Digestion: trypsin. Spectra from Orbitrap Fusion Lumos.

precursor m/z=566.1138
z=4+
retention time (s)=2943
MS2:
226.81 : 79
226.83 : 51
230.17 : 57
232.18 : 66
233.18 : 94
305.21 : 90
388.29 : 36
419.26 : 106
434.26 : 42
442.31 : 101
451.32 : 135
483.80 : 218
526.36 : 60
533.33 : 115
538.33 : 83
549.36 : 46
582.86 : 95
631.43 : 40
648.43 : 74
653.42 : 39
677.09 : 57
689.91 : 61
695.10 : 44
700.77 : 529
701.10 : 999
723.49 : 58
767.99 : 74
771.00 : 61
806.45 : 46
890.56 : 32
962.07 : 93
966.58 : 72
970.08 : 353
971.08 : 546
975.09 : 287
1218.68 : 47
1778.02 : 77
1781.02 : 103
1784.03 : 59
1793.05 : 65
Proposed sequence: [TMTpro]-NK[TMTpro]DVVVDK[TMTpro]K[TMTpro]
Est. probability: 99%
Explained intensity: 21% | Backbone bonds with an ion: 6 of 8 | Measured neutral mass: 2260.426 Da | Residues whose order the peaks leave open: K2-D3, V6-D7
Peaks accounted for: y1 = 451.32 | y2^2 = 442.31 | y4^2 = 549.36 | y6^2 = 648.43 | b1 = 419.26 | b3 = 966.58 | b3^2 = 483.80 | b4^2 = 533.33 | b5^2 = 582.86 | b7^2 = 689.91 | tag ion = 305.21